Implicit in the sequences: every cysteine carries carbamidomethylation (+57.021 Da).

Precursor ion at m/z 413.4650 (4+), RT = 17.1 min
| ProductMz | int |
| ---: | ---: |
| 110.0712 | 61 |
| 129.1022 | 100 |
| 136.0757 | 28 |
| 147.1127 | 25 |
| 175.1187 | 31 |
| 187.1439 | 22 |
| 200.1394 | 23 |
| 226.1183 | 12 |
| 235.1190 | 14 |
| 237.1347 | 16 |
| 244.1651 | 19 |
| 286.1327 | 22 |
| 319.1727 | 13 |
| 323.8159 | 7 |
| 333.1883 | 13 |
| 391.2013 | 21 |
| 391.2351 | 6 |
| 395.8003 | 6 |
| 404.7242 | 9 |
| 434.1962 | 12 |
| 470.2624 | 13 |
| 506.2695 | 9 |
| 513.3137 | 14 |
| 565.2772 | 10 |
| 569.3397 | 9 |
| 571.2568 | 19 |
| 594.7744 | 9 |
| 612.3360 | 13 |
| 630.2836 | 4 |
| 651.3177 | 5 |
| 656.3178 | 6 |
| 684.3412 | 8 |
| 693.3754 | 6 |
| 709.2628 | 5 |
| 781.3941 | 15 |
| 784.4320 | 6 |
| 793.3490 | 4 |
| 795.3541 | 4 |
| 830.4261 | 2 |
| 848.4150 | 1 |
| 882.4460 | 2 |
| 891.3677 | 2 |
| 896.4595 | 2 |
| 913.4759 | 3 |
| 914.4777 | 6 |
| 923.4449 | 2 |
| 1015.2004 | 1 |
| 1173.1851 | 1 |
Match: VHILNDEHKTMASR
Probability: 0.99
Mods: none
Chemical formula: C69H115N23O22S
Calculated mass: 1649.8308 Da
Bonds covered: 8 of 13
Source protein: Helicase ARIP4 (RAD54L2, Q9Y4B4)
Protein's organism: Homo sapiens
Observed mass: 1649.831 Da
Order taken from the database: V1-H2, N5-E7, T10-M11, A12-S13
Assigned peaks: 110.07: immonium H | 175.12: y1 | 237.13: b2 | 333.19: y3 | 565.28: y5 | 594.77: y10++ | 651.32: y11++ | 693.38: y6 | 830.43: y7

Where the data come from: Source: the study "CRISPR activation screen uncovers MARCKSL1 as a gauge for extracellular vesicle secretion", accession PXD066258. Sample origin: Homo sapiens. Digestion of the proteins employed trypsin. Fragmentation used: HCD.